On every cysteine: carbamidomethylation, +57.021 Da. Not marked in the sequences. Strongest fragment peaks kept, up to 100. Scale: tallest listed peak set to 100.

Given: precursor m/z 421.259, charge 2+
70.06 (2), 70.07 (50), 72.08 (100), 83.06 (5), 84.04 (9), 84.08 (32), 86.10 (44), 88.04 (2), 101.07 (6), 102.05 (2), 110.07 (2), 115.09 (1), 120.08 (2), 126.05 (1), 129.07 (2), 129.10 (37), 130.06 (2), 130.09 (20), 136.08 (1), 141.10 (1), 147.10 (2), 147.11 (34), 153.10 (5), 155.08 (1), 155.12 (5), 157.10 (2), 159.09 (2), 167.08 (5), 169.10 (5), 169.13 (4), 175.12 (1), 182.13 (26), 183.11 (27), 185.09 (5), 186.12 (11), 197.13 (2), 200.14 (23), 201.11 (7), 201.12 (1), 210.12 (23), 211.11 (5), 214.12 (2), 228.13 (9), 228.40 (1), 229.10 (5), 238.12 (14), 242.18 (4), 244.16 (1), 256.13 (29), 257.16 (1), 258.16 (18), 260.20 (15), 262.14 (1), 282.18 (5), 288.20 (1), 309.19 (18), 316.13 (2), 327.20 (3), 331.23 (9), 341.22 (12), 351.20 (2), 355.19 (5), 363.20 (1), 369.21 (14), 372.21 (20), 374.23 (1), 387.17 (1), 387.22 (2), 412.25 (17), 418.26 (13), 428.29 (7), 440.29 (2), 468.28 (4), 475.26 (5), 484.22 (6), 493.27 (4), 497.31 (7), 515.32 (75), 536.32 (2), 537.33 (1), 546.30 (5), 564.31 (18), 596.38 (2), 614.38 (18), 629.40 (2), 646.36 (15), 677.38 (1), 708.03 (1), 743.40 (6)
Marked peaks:
72.08 → imm V
515.32 → y5
70.07 → imm P
86.10 → imm L/I
129.10 → y1-H2O
147.11 → y1
84.08 → imm K-NH3
256.13 → internal PSA
210.12 → b2-H2O
200.14 → a2
130.09 → y1-NH3
258.16 → y5++
309.19 → b3-H2O
614.38 → y6
564.31 → b6-H2O
412.25 → parent-H2O++
260.20 → y2
238.12 → internal PSA-H2O
369.21 → internal PSAL
418.26 → y4
331.23 → y3
228.13 → b2
84.04 → imm Q-NH3
497.31 → y5-H2O
101.07 → a1
185.09 → internal PS
167.08 → internal PS-H2O
355.19 → internal VPSA
211.11 → b2-NH3
493.27 → b5-H2O
169.13 → internal VP-CO
242.18 → y2-H2O
327.20 → b3
157.10 → internal PS-CO
596.38 → y6-H2O
197.13 → internal VP
201.12 → y4-NH3++
Candidates, best first: {"QVVPSALK": "99%"}
PTMs: none; Molecular formula: C38H68N10O11; Source protein: Large ribosomal subunit protein uL13 (RpL13A, Q3HNK3); Protein's organism: Mytilus edulis; Precursor neutral mass: 840.503 Da; Residues whose order the peaks leave open: Q1-V2

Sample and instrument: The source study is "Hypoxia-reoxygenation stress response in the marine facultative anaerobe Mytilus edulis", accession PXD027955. organism=Mytilus edulis. Sample details: material: digestive gland mitochondria; extract: phosphoprotein enrichment; treatment: hypoxia-reoxygenation (10 min anoxia, 15 min reoxygenation). The proteins were cleaved with trypsin. The instrument was Q Exactive.